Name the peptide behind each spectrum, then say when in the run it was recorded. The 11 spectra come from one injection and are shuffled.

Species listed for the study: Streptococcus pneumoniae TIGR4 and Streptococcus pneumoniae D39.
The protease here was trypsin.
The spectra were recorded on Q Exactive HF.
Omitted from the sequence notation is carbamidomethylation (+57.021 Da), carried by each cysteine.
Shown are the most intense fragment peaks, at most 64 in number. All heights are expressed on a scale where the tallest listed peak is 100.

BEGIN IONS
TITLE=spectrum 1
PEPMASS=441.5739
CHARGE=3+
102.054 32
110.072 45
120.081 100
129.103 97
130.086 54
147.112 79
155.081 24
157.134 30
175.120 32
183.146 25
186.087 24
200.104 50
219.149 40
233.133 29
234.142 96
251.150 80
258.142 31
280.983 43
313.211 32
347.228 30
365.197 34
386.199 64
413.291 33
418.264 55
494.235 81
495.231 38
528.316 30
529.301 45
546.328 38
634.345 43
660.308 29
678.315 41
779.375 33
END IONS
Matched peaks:
* 147.112 = y(1) +K
* 234.142 = y(2) +S
* 347.228 = y(3) +I
* 418.264 = y(4) +A
* 546.328 = y(5) +Q
* 251.150 = b(2) +LH
* 365.197 = b(3) +N
* 494.235 = b(4) +E
* 678.315 = b(6) +PS
* 129.103 = y(1)-H2O
* 130.086 = y(1)-NH3
* 528.316 = y(5)-H2O
* 529.301 = y(5)-NH3
* 660.308 = b(6)-H2O
* 200.104 = int(QA)
* 102.054 = immonium E
* 110.072 = immonium H
Suggested sequence: LHNEPSVQAISK, 0.99
Elution time: 44.9 minutes

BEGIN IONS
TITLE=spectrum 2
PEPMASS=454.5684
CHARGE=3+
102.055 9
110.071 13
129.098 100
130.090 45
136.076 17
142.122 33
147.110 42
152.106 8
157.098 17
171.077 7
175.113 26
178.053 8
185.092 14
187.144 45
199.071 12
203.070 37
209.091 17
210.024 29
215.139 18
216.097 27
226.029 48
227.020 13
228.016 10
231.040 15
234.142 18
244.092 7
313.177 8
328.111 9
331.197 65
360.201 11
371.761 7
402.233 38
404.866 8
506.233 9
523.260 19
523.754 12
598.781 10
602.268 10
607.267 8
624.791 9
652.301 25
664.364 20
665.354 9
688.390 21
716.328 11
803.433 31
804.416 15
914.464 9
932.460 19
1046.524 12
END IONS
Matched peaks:
* 234.142 = y(2) +SK
* 331.197 = y(3) +P
* 402.233 = y(4) +A
* 688.390 = y(7) +GTK
* 803.433 = y(8) +D
* 932.460 = y(9) +E
* 1046.524 = y(10) +N
* 523.754 = y(10)++
* 215.139 = b(2) +IT
* 157.098 = y(3)-H2O++
* 914.464 = y(9)-H2O
* 187.144 = a(2)
* 102.055 = immonium E
Suggested sequence: ITTNEDGTKAPSK, 0.99
Elution time: 12.9 minutes

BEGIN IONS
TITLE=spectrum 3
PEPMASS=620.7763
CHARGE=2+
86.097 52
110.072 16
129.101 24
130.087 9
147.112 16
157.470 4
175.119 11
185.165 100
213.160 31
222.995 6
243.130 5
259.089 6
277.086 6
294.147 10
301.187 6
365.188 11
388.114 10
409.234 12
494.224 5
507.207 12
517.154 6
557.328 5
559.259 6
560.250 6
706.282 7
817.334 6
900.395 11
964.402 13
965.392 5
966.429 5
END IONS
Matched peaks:
* 147.112 = y(1) +K
* 294.147 = y(2) +M[Oxidation]
* 365.188 = y(3) +A
* 494.224 = y(4) +E
* 213.160 = b(2) +VI
* 129.101 = y(1)-H2O
* 130.087 = y(1)-NH3
* 301.187 = y(3)-CH4SO
* 185.165 = a(2)
* 243.130 = int(IE)
* 259.089 = int(EE)
* 277.086 = int(EM[Oxidation])
* 86.097 = immonium L/I
Suggested sequence: VIEEM[Oxidation]EEAM[Oxidation]K, 0.99
Elution time: 13.8 minutes

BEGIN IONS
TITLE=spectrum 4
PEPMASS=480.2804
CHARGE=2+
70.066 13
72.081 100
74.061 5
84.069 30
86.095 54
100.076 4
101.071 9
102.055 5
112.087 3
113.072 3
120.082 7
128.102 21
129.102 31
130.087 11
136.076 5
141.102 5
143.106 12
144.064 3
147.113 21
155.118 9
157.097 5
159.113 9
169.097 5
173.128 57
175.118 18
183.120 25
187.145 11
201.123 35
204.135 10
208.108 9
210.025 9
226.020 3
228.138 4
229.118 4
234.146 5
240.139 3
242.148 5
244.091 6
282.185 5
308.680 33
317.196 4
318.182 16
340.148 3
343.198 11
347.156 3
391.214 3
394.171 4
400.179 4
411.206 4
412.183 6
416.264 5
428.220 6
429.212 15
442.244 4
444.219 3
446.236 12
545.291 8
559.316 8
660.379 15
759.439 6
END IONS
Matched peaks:
* 147.113 = y(1) +K
* 204.135 = y(2) +G
* 318.182 = y(3) +N
* 446.236 = y(4) +Q
* 559.316 = y(5) +I
* 660.379 = y(6) +T
* 759.439 = y(7) +V
* 201.123 = b(2) +VT
* 129.102 = y(1)-H2O
* 130.087 = y(1)-NH3
* 429.212 = y(4)-NH3
* 282.185 = b(3)-H2O
* 173.128 = a(2)
* 343.198 = int(TIQ)
* 72.081 = immonium V
* 74.061 = immonium T
* 86.095 = immonium L/I
* 101.071 = immonium Q
Suggested sequence: VTVTIQNGK, 0.99
Elution time: 16.2 minutes

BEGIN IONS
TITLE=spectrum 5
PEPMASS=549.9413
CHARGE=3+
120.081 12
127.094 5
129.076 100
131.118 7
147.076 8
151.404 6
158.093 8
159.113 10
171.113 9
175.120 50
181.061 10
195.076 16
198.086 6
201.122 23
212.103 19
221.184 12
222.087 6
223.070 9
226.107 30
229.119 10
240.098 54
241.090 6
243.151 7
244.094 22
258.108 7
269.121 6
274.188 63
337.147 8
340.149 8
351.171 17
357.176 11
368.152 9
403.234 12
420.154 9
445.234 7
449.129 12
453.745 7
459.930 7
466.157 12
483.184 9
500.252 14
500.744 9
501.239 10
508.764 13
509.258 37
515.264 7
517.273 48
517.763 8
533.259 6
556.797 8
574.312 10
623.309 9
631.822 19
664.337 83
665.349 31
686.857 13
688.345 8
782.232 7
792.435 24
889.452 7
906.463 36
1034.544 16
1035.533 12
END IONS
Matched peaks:
* 175.120 = y(1) +R
* 274.188 = y(2) +V
* 403.234 = y(3) +E
* 517.273 = y(4) +N
* 664.337 = y(5) +F
* 792.435 = y(6) +K
* 906.463 = y(7) +N
* 453.745 = y(7)++
* 1034.544 = y(8) +Q
* 517.763 = y(8)++
* 574.312 = y(9)++ +L
* 631.822 = y(10)++ +D
* 258.108 = b(2) +EQ
* 158.093 = y(1)-NH3
* 500.252 = y(4)-NH3
* 889.452 = y(7)-NH3
* 445.234 = y(7)-NH3++
* 508.764 = y(8)-H2O++
* 509.258 = y(8)-NH3++
* 623.309 = y(10)-NH3++
* 686.857 = y(11)-H2O++
* 240.098 = b(2)-H2O
* 368.152 = b(3)-H2O
* 483.184 = b(4)-H2O
* 201.122 = int(DL-CO)
* 229.119 = int(DL)
* 244.094 = int(QD)
* 357.176 = int(QDL)
* 120.081 = immonium F
Suggested sequence: EQQDLQNKFNEVR, 0.99
Elution time: 23.1 minutes

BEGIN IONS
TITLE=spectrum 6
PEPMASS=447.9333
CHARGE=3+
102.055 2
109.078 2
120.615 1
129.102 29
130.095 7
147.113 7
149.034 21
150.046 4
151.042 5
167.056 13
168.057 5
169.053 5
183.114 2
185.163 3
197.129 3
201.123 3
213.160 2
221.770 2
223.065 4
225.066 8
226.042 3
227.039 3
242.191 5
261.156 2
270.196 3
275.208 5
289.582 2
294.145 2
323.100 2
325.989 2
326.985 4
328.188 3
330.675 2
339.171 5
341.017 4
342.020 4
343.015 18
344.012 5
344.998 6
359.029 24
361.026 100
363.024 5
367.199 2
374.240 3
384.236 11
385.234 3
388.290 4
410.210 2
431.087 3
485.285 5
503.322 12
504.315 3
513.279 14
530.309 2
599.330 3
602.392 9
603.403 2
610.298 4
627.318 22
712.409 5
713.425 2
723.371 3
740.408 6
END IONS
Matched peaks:
* 147.113 = y(1) +K
* 275.208 = y(2) +K
* 388.290 = y(3) +L
* 503.322 = y(4) +D
* 602.392 = y(5) +V
* 270.196 = b(2) +RI
* 384.236 = b(3) +N
* 513.279 = b(4) +E
* 627.318 = b(5) +N
* 740.408 = b(6) +L
* 129.102 = y(1)-H2O
* 610.298 = b(5)-NH3
* 723.371 = b(6)-NH3
* 485.285 = a(4)
* 599.330 = a(5)
* 712.409 = a(6)
* 328.188 = int(LVD)
* 102.055 = immonium E
Suggested sequence: RINENLVDLKK, 0.99
Elution time: 49.0 minutes

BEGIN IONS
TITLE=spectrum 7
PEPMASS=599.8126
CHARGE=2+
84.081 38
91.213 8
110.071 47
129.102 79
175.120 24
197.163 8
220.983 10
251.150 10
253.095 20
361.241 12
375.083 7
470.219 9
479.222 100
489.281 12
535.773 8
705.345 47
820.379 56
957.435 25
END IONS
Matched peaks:
* 175.120 = y(1) +R
* 489.281 = y(4) +SQV
* 705.345 = y(6) +SE
* 820.379 = y(7) +D
* 957.435 = y(8) +H
* 479.222 = y(8)++
* 535.773 = y(9)++ +I
* 470.219 = y(8)-H2O++
* 361.241 = b(3)-H2O
* 251.150 = int(IH)
* 253.095 = int(HD)
* 84.081 = immonium K-NH3
* 110.071 = immonium H
Suggested sequence: KIHDSESQVR, 0.99
Elution time: 12.8 minutes

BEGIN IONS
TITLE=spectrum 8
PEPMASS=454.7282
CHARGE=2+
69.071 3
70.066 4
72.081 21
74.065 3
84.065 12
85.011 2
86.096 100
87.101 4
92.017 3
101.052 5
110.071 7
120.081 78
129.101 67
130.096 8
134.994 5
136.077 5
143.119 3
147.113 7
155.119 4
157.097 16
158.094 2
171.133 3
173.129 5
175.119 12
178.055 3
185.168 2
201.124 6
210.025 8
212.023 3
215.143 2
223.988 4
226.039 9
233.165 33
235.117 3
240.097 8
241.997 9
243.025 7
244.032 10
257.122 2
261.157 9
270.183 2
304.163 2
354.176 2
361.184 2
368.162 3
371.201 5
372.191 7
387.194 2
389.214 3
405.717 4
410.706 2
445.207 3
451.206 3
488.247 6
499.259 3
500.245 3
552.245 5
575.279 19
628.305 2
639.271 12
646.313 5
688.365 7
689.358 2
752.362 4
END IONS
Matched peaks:
* 175.119 = y(1) +R
* 304.163 = y(2) +E
* 552.245 = y(4) +TM[Oxidation]
* 639.271 = y(5) +S
* 752.362 = y(6) +I
* 157.097 = b(2) +GV
* 270.183 = b(3) +I
* 158.094 = y(1)-NH3
* 488.247 = y(4)-CH4SO
* 575.279 = y(5)-CH4SO
* 688.365 = y(6)-CH4SO
* 129.101 = a(2)
* 173.129 = int(IS-CO)
* 201.124 = int(IS)
* 72.081 = immonium V
* 86.096 = immonium L/I
* 87.101 = immonium L/I isotope
Suggested sequence: GVISTM[Oxidation]ER, 0.99
Elution time: 14.9 minutes

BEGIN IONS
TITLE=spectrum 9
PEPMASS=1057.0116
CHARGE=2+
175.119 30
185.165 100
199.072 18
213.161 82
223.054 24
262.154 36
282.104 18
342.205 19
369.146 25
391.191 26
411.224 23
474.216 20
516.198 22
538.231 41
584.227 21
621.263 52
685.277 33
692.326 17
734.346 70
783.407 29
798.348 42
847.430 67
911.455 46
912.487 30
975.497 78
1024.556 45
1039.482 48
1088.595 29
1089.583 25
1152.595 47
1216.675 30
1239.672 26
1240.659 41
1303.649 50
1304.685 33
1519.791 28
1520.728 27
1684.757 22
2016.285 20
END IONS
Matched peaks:
* 175.119 = y(1) +R
* 262.154 = y(2) +S
* 391.191 = y(3) +E
* 538.231 = y(4) +M[Oxidation]
* 685.277 = y(5) +M[Oxidation]
* 798.348 = y(6) +L
* 1039.482 = y(8) +QI
* 1152.595 = y(9) +L
* 1684.757 = y(14)
* 213.161 = b(2) +IV
* 342.205 = b(3) +E
* 975.497 = y(8)-CH4SO
* 411.224 = b(4)-H2O
* 185.165 = a(2)
Suggested sequence: IVESTSESQLQILM[Oxidation]M[Oxidation]ESR, 0.99
Elution time: 64.4 minutes

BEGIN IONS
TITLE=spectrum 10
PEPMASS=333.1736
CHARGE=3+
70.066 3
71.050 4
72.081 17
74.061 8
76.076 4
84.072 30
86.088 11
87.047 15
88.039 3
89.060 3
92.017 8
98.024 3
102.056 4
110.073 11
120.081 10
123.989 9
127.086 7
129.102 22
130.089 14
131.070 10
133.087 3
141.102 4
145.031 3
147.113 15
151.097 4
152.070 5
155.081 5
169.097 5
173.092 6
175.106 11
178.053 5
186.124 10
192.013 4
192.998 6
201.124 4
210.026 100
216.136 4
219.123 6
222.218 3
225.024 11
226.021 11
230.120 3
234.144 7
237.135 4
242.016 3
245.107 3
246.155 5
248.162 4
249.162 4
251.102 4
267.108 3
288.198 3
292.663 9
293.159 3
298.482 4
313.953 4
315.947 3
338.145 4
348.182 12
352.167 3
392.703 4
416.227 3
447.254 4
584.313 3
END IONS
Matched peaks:
* 147.113 = y(1) +K
* 74.061 = y(1)++
* 234.144 = y(2) +S
* 348.182 = y(3) +N
* 447.254 = y(4) +V
* 584.313 = y(5) +H
* 292.663 = y(5)++
* 392.703 = y(7)++ +AE
* 129.102 = y(1)-H2O
* 130.089 = y(1)-NH3
* 216.136 = y(2)-H2O
* 186.124 = a(2)
* 338.145 = int(AEH)
* 72.081 = immonium V
* 102.056 = immonium E
* 110.073 = immonium H
Suggested sequence: NVAEHVNSK, 0.99
Elution time: 12.6 minutes

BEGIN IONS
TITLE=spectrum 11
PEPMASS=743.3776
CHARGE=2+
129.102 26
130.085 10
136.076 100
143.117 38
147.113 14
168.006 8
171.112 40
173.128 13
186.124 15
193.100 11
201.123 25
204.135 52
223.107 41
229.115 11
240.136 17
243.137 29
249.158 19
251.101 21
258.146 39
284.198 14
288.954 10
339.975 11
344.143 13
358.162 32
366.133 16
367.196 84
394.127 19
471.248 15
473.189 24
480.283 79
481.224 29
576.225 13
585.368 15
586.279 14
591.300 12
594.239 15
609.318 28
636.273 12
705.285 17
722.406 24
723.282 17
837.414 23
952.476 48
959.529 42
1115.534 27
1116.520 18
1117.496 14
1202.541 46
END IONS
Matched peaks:
* 147.113 = y(1) +K
* 204.135 = y(2) +G
* 367.196 = y(3) +Y
* 480.283 = y(4) +L
* 609.318 = y(5) +E
* 722.406 = y(6) +L
* 952.476 = y(8) +DD
* 1115.534 = y(9) +Y
* 1202.541 = y(10) +S
* 171.112 = b(2) +LG
* 284.198 = b(3) +I
* 129.102 = y(1)-H2O
* 130.085 = y(1)-NH3
* 186.124 = y(2)-H2O
* 143.117 = a(2)
* 173.128 = int(IS-CO)
* 201.123 = int(IS)
* 223.107 = int(SY-CO)
* 240.136 = int(GIS-H2O)
* 243.137 = int(LE)
* 251.101 = int(SY)
* 258.146 = int(GIS)
* 358.162 = int(DLE)
* 366.133 = int(SYD)
* 394.127 = int(YDD)
* 471.248 = int(DLEL)
* 473.189 = int(DDLE)
* 136.076 = immonium Y
Suggested sequence: LGISYDDLELYGK, 0.99
Elution time: 73.5 minutes